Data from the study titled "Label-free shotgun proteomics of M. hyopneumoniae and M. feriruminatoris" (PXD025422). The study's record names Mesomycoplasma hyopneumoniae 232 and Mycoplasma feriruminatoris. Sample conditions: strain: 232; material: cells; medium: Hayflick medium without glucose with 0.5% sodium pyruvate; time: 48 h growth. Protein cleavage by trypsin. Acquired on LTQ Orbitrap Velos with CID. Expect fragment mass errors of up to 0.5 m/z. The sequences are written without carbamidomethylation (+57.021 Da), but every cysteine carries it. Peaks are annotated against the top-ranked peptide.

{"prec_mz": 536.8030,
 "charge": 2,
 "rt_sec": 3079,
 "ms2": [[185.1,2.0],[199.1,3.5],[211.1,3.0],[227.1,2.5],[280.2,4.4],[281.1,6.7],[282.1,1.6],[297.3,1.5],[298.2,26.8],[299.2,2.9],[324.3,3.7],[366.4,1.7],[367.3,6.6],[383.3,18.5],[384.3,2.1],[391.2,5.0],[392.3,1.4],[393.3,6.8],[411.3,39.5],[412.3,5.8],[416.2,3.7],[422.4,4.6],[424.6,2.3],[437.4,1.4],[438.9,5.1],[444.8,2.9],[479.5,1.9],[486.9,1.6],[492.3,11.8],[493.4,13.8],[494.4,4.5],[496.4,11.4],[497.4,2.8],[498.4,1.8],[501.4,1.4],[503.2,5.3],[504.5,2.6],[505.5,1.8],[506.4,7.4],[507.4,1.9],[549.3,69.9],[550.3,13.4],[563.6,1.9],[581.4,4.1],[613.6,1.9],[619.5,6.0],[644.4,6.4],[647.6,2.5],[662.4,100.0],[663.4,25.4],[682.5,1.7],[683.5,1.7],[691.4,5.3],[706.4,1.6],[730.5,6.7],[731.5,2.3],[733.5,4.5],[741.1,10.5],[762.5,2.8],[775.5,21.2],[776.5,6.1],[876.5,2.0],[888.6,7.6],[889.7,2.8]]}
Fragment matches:
m/z 662.4: y6
m/z 549.3: y5
m/z 411.3: b4
m/z 298.2: b3
m/z 663.4: y6 isotope
m/z 775.5: y7
m/z 383.3: a4
m/z 493.4: y9(2+)
m/z 550.3: y5 isotope
m/z 492.3: y4
m/z 496.4: a5
m/z 888.6: y8
m/z 506.4: b5-H2O
m/z 393.3: b4-H2O
m/z 644.4: y6-H2O
m/z 776.5: y7 isotope
m/z 412.3: b4 isotope
m/z 391.2: y3
m/z 280.2: b3-H2O
m/z 581.4: b6
m/z 444.8: y8(2+)
m/z 889.7: y8 isotope
m/z 507.4: b5-H2O isotope
m/z 392.3: y3 isotope
Peptide call: SPLIIGTSER - 0.99
Mods: none
Mass error: -0.9 ppm
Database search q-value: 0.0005
Protein: Fructose-bisphosphate aldolase (fba, Q602D6)
Location: 43-52
Protein's organism: Mesomycoplasma hyopneumoniae